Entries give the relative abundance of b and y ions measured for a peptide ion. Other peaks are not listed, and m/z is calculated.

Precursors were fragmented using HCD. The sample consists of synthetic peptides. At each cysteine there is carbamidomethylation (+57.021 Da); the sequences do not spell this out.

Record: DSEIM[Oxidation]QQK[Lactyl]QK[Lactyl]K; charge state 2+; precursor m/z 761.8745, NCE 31
peak 147.113 825 y1
peak 203.066 131 b2
peak 332.109 1000 b3
peak 347.229 739 y2
peak 402.235 284 y5++
peak 445.193 97 b4
peak 466.264 54 y6++
peak 475.287 195 y3
peak 539.782 295 y7++
peak 596.324 177 y8++
peak 675.404 312 y4
peak 704.361 48 y10++
peak 803.462 174 y5
peak 931.521 377 y6
peak 1048.462 122 b8
peak 1078.556 405 y7
peak 1191.640 100 y8

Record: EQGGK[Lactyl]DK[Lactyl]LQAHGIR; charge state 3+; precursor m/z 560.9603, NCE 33
peak 175.119 529 y1
peak 241.645 176 y4++
peak 258.108 118 b2
peak 277.164 73 y5++
peak 288.203 240 y2
peak 341.193 72 y6++
peak 345.224 729 y3
peak 397.735 210 y7++
peak 482.283 707 y4
peak 497.793 473 y8++
peak 553.320 889 y5
peak 555.307 1000 y9++
peak 655.365 307 y10++
peak 681.379 960 y6
peak 683.875 221 y11++
peak 712.386 692 y12++
peak 794.463 766 y7
peak 994.579 206 y8
peak 1109.606 375 y9

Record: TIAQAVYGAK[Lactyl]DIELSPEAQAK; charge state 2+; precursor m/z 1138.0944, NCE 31
peak 147.113 54 y1
peak 215.139 366 b2
peak 218.150 128 y2
peak 286.176 224 b3
peak 346.208 163 y3
peak 414.235 178 b4
peak 417.246 279 y4
peak 485.272 470 b5
peak 538.293 7 b10++
peak 543.295 7 y10++
peak 546.288 72 y5
peak 584.340 307 b6
peak 643.341 1000 y6
peak 730.373 729 y7
peak 747.404 123 b7
peak 773.412 22 b14++
peak 804.425 48 b8
peak 843.457 324 y8
peak 846.428 3 y15++
peak 875.462 109 b9
peak 972.500 404 y9
peak 1031.029 13 y19++
peak 1075.578 23 b10
peak 1085.584 174 y10
peak 1087.571 4 y20++
peak 1200.611 293 y11
peak 1303.689 47 b12
peak 1400.727 290 y12
peak 1432.732 11 b13
peak 1471.764 127 y13
peak 1528.785 543 y14
peak 1545.816 14 b14
peak 1632.848 10 b15
peak 1691.849 466 y15
peak 1790.917 131 y16
peak 1861.954 76 y17

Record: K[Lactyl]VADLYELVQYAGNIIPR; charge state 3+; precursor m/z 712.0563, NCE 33
peak 175.119 199 y1
peak 272.172 628 y2
peak 300.192 109 b2
peak 371.229 85 b3
peak 381.705 44 b6++
peak 385.256 254 y3
peak 446.227 81 b7++
peak 452.256 33 y8++
peak 486.256 122 b4
peak 498.340 101 y4
peak 502.769 86 b8++
peak 516.285 23 y9++
peak 552.303 44 b9++
peak 599.340 251 b5
peak 612.383 161 y5
peak 669.404 766 y6
peak 697.864 24 b11++
peak 740.441 805 y7
peak 762.403 198 b6
peak 891.446 636 b7
peak 903.505 1000 y8
peak 1004.530 269 b8
peak 1031.563 872 y9
peak 1103.598 87 b9
peak 1130.632 160 y10
peak 1231.657 70 b10
peak 1243.716 36 y11

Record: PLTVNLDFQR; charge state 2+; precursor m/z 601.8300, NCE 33
peak 175.119 293 y1
peak 211.144 335 b2
peak 303.178 20 y2
peak 312.192 204 b3
peak 450.246 242 y3
peak 525.303 32 b5
peak 565.273 171 y4
peak 678.357 127 y5
peak 792.400 469 y6
peak 891.468 335 y7
peak 992.516 1000 y8
peak 1105.600 273 y9

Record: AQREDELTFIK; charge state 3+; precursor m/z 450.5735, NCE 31
peak 147.113 871 y1
peak 178.606 24 b3++
peak 200.103 179 b2
peak 204.136 38 y3++
peak 254.660 54 y4++
peak 260.197 527 y2
peak 300.640 118 b5++
peak 311.202 32 y5++
peak 356.204 68 b3
peak 365.162 218 b6++
peak 375.723 18 y6++
peak 407.265 399 y3
peak 421.704 25 b7++
peak 485.247 96 b4
peak 508.313 1000 y4
peak 575.809 640 y9++
peak 600.274 315 b5
peak 602.304 3 b10++
peak 621.397 281 y5
peak 639.838 370 y10++
peak 729.316 961 b6
peak 750.440 132 y6
peak 842.400 189 b7
peak 865.467 18 y7
peak 943.448 16 b8
peak 1090.516 4 b9

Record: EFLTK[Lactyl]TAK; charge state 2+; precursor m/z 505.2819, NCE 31
peak 147.113 284 y1
peak 218.150 147 y2
peak 277.118 194 b2
peak 310.684 63 y5++
peak 319.198 361 y3
peak 346.187 8 b5++
peak 367.226 142 y6++
peak 390.202 9 b3
peak 396.711 2 b6++
peak 432.229 29 b7++
peak 440.761 2 y7++
peak 519.314 422 y4
peak 620.361 1000 y5
peak 733.445 549 y6
peak 863.451 4 b7
peak 880.514 34 y7

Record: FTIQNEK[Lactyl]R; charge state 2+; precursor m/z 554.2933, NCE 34
peak 175.119 417 y1
peak 249.123 367 b2
peak 375.235 281 y2
peak 490.266 58 b4
peak 504.278 225 y3
peak 618.321 849 y4
peak 746.379 1000 y5
peak 859.463 876 y6
peak 960.511 225 y7

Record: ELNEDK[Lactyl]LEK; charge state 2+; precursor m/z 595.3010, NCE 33
peak 147.113 317 y1
peak 243.134 153 b2
peak 276.155 270 y2
peak 357.177 31 b3
peak 389.239 297 y3
peak 474.238 22 y7++
peak 486.219 17 b4
peak 530.780 10 y8++
peak 589.356 314 y4
peak 704.383 579 y5
peak 801.362 56 b6
peak 833.425 498 y6
peak 914.447 7 b7
peak 947.468 1000 y7
peak 1060.552 42 y8

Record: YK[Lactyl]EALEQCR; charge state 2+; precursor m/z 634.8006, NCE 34
peak 175.119 526 y1
peak 364.187 1000 b2
peak 493.229 512 b3
peak 564.266 130 b4
peak 677.350 81 b5
peak 806.393 15 b6

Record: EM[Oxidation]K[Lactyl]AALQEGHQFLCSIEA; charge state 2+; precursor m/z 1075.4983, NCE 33
peak 219.098 346 y2
peak 277.085 1000 b2
peak 332.182 286 y3
peak 477.201 989 b3
peak 548.238 653 b4
peak 619.276 365 b5
peak 1010.977 346 y17++
peak 1183.541 462 b10
peak 1571.752 512 b13

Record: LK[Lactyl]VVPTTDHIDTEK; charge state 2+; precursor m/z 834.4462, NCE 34
peak 147.113 193 y1
peak 276.155 24 y2
peak 314.207 1000 b2
peak 377.203 17 y3
peak 413.276 562 b3
peak 492.230 49 y4
peak 512.344 28 b4
peak 530.251 20 y9++
peak 578.778 49 y10++
peak 605.314 53 y5
peak 677.846 20 y12++
peak 742.373 182 y6
peak 857.400 38 y7
peak 958.448 30 y8
peak 1059.495 42 y9
peak 1156.548 787 y10
peak 1255.616 170 y11
peak 1354.685 169 y12